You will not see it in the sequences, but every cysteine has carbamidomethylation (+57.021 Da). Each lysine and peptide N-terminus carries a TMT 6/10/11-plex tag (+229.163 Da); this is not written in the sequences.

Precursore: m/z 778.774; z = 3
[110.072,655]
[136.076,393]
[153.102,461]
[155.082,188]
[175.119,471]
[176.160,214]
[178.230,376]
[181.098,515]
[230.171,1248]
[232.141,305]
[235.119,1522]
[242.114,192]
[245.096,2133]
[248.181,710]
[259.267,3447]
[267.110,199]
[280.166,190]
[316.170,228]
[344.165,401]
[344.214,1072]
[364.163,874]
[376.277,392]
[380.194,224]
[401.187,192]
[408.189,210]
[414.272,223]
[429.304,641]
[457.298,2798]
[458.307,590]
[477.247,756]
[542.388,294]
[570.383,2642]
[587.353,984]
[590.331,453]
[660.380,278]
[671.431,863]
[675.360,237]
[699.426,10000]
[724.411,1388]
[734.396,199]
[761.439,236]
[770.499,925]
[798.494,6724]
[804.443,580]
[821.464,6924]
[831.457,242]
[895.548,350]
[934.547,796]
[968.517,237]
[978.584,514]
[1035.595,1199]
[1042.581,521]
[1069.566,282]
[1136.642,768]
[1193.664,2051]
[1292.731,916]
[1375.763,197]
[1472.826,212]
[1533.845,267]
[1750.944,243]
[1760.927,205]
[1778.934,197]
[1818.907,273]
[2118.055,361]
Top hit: NLIEVPM[+15.9949]VGTTIPHEIIGR, probability 0.99
Mods: oxidation on M7 | Monoisotopic mass: 2333.2980 Da | Explained intensity: 83% | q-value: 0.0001 | Order not fixed by the main ion series: none
Peak labels:
mz,ion
175.119,y1
232.141,y2
458.307,y4
587.353,y5
724.411,y6
821.464,y7
934.547,y8
1035.595,y9
1136.642,y10
1193.664,y11
1292.731,y12
344.214,b1
457.298,b2
570.383,b3
699.426,b4
798.494,b5
895.548,b6
1042.581,b7
804.443,y7-17
1375.763,y13-64
1472.826,y14-64
978.584,b7-64
429.304,a2
542.388,a3
671.431,a4
770.499,a5
235.119,int(PH)
245.096,int(PM[+15.9949])
267.110,int(HE)
344.165,int(VPM[+15.9949])
364.163,int(PHE)
380.194,int(HEI)
401.187,int(PM[+15.9949]VG)
477.247,int(IPHE)
590.331,int(PHEII)
110.072,imm(H)
230.171,tag ion

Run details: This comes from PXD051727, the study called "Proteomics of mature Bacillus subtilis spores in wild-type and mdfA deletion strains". The specimen is from Bacillus subtilis PY79. Sample conditions: strain: PY79; material: mature spores; extract: high pH reversed-phase peptide fraction; fraction: 6. Protease used: trypsin. MS instrument: Orbitrap Fusion.